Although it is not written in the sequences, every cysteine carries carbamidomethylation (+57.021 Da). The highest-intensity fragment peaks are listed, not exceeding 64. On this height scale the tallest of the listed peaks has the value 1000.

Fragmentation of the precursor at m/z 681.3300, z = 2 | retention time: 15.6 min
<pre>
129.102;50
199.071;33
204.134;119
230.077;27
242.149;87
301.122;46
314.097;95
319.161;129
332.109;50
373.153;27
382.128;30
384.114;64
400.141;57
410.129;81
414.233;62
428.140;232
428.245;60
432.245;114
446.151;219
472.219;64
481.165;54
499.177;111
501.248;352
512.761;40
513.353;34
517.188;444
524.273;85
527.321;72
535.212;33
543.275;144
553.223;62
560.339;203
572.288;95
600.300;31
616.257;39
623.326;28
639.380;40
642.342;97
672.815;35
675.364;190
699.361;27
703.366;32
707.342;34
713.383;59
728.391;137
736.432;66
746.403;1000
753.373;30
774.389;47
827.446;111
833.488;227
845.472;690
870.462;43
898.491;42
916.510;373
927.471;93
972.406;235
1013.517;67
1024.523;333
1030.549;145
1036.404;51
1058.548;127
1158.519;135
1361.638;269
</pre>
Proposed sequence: [Formyl]-TSDNAVADKIDGK (very likely)
Modifications: formylation on the N-terminus
Elemental formula: C55H92N16O24
Calculated mass: 1360.6470 Da
Precursor error: -1.2 ppm
Bond coverage: 9 of 12
Protein: Flagellar associated protein (CHLRE_02g081050v5, A0A2K3E0J7)
Species: Chlamydomonas reinhardtii
Residues whose order the peaks leave open: T1-D3, G12-K13
Explained peaks: 129.102 [y1-18], 199.071 [b2-18], 204.134 [y2], 230.077 [internal DN], 242.149 [internal AVA], 314.097 [b3-18], 319.161 [y3], 332.109 [b3], 414.233 [y4-18], 428.140 [b4-18], 432.245 [y4], 446.151 [b4], 499.177 [b5-18], 517.188 [b5], 560.339 [y5], 616.257 [b6], 672.815 [p-17(2+)], 675.364 [y6], 728.391 [y7-18], 746.403 [y7], 845.472 [y8], 898.491 [y9-18], 916.510 [y9], 1013.517 [y10-17], 1030.549 [y10], 1158.519 [b11]

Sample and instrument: The sample analysed here came from Chlamydomonas reinhardtii. Conditions of this sample: material: cells, membrane-enriched pellet; treatment: control (UV-B blocked); time: 16 h; medium: High Salt Medium. Enzyme: trypsin. Instrument for these spectra: Q Exactive HF.